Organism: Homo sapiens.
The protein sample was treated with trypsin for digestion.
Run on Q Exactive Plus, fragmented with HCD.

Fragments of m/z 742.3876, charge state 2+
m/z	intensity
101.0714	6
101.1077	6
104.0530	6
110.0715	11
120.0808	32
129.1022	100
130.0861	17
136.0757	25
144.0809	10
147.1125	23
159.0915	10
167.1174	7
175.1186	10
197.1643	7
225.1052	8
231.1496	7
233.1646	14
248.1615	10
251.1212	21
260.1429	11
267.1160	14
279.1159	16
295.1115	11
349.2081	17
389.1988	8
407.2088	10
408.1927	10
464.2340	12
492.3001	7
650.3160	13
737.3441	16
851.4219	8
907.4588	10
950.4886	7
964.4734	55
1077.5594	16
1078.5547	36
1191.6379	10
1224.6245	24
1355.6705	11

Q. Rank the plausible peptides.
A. KMFIGGLSWDTTK (near certain)

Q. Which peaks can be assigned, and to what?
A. 147.1125 is y1; 248.1615 is y2; 349.2081 is y3; 464.2340 is y4; 650.3160 is y5; 737.3441 is y6; 907.4588 is y8; 964.4734 is y9; 1077.5594 is y10; 1224.6245 is y11; 1355.6705 is y12; 260.1429 is b2; 407.2088 is b3; 129.1022 is y1-H2O; 130.0861 is y1-NH3; 389.1988 is b3-H2O; 101.1077 is a1; 251.1212 is internal MF-CO; 279.1159 is internal MF; 104.0530 is M immonium; 120.0808 is F immonium; 159.0915 is W immonium

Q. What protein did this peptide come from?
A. Heterogeneous nuclear ribonucleoprotein D0 (HNRNPD, Q14103), residues 98 to 110.

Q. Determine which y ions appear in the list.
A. y1, y2, y3, y4, y5, y6, y8, y9, y10, y11 and y12.

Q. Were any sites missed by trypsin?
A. Missed cleavage count: 1; located after K1.